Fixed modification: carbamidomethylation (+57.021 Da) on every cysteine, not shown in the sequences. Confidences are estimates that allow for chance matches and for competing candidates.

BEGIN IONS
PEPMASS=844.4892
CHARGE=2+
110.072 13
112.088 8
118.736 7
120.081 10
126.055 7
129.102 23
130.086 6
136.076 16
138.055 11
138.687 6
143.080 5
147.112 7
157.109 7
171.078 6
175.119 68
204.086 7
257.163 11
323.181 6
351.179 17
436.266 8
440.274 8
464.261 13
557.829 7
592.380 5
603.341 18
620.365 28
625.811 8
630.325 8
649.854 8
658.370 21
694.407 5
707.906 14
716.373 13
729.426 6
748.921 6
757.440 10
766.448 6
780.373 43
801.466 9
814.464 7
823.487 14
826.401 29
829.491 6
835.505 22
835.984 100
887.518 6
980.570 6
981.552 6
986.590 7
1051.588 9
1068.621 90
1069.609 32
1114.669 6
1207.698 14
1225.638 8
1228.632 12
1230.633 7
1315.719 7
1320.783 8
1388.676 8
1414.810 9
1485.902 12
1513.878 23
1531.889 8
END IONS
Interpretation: VGGHLRPGIVQSGGVVR
Probability correct: 99%
Modified residues: none; Formula: C73H126N26O20; Calculated mass: 1686.9642 Da; Precursor mass error: -0.2 ppm; Share of listed intensity explained: 62%; Backbone bonds with an ion: 10 of 16; Organism: Homo sapiens; Precursor neutral mass: 1686.964 Da
Explained peaks: 175.119 -> y(1) +R | 801.466 -> y(8) | 1068.621 -> y(11) +PGI | 1531.889 -> y(15) | 766.448 -> y(15)^2+ | 351.179 -> b(4) | 464.261 -> b(5) +L | 620.365 -> b(6) +R | 887.518 -> b(9) +PGI | 986.590 -> b(10) +V | 1114.669 -> b(11) +Q | 557.829 -> b(11)^2+ | 1315.719 -> b(14) +SGG | 658.370 -> b(14)^2+ | 1414.810 -> b(15) +V | 707.906 -> b(15)^2+ | 1513.878 -> b(16) +V | 757.440 -> b(16)^2+ | 157.109 -> y(1)-18 | 257.163 -> y(2)-17 | 1051.588 -> y(11)-17 | 1207.698 -> y(12)-17 | 1320.783 -> y(13)-17 | 729.426 -> y(14)-17^2+ | 603.341 -> b(6)-17 | 649.854 -> b(14)-17^2+ | 748.921 -> b(16)-17^2+ | 129.102 -> a(2) | 436.266 -> a(5) | 835.984 -> parent-17^2+ | 110.072 -> H immonium | 112.088 -> R-17 immonium

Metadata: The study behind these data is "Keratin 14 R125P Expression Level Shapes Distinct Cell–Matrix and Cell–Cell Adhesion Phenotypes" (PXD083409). Sample from Homo sapiens. The sample: material: integrin adhesion complexes from keratinocytes; time: 72 h culture; extract: DTBP-crosslinked integrin adhesion complex isolation, in-gel trypsin digestion. Protease: trypsin. Data were collected on Q Exactive HF.